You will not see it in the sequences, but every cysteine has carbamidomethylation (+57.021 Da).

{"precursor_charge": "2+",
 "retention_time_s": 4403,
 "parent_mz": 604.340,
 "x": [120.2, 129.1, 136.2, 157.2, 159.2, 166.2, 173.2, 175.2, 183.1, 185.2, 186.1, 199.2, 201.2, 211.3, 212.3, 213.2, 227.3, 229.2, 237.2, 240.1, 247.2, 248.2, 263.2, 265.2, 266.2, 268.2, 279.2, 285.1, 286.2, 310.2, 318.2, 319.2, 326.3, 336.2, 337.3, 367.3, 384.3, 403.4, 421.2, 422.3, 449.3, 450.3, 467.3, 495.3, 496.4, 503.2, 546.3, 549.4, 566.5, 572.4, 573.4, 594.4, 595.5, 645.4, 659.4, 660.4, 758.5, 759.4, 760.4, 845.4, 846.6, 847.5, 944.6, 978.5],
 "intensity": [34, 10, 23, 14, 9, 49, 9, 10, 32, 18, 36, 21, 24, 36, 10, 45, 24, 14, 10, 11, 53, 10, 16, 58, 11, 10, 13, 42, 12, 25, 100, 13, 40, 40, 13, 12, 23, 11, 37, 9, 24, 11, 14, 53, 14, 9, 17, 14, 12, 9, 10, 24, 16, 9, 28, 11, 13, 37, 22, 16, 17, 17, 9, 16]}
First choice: YTAIPIVGQVF (99%)
Modified residues: none | Molecular formula: C59H90N12O15 | Share of listed intensity explained: 38% | Bonds covered: 6 of 10 | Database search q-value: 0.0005 | Species: Homo sapiens | Residues whose order the peaks leave open: Y1-A3, G8-V10
Annotation: F immonium at 120.2 | y1 at 166.2 | a2 at 237.2 | b2-H2O or y2-H2O at 247.2 | y2 or b2 at 265.2 | b3-H2O at 318.2 | b3 at 336.2 | b4 at 449.3 | y4 at 450.3 | b5 at 546.3 | y5 at 549.4 | y6-NH3 at 645.4 | b6 at 659.4 | b6 M+1 at 660.4 | b7 at 758.5 | y7 at 759.4 | y7 M+1 at 760.4

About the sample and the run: The sample was sourced from Homo sapiens. Digestion: trypsin. The fragmentation method was HCD, and the measurements were made on Orbitrap Fusion. Fragments were measured at unit resolution, so match them within 0.5 m/z.